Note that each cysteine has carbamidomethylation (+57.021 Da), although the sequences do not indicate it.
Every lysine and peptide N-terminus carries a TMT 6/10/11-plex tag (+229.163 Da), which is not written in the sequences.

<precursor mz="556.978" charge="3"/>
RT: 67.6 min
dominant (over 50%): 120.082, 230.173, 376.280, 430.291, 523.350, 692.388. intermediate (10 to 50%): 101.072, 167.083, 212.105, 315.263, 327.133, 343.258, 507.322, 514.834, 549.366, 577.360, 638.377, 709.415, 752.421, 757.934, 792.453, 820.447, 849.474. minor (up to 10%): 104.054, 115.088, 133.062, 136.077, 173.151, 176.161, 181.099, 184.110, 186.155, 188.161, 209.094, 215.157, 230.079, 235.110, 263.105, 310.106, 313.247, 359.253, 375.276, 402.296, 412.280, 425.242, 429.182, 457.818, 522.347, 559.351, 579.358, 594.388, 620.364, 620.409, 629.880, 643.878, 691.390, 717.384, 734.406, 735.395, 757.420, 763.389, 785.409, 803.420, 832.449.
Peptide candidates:
1) LSFDQPNDFK | high, 99%
Modified residues: only the fixed ones
Elemental formula: C71[13C]8H119N15[15N]2O22
Share of listed intensity explained: 80%
Backbone bonds with an ion: 9 of 9
Precursor neutral mass: 1667.912 Da
Residues the ladder does not order: none
Peak labels: 376.280 (y1), 523.350 (y2), 638.377 (y3), 752.421 (y4), 849.474 (y5), 425.242 (y5 2+), 343.258 (b1), 430.291 (b2), 577.360 (b3), 692.388 (b4), 820.447 (b5), 359.253 (y1-NH3), 620.364 (y3-H2O), 734.406 (y4-H2O), 735.395 (y4-NH3), 832.449 (y5-NH3), 412.280 (b2-H2O), 559.351 (b3-H2O), 803.420 (b5-NH3), 315.263 (a1), 402.296 (a2), 549.366 (a3), 792.453 (a5), 184.110 (internal-PN-CO), 212.105 (internal-PN), 230.079 (internal-ND), 235.110 (internal-SF), 263.105 (internal-FD), 327.133 (internal-PND), 101.072 (imm Q), 120.082 (imm F), 230.173 (intact tag)

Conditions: Sample details: organism: Mus musculus; material: skin; treatment: vehicle (propylene glycol, ethanol, water); time: 1 week; fraction: 4. The digestion used trypsin. Precursors were fragmented using HCD; instrument: Q Exactive.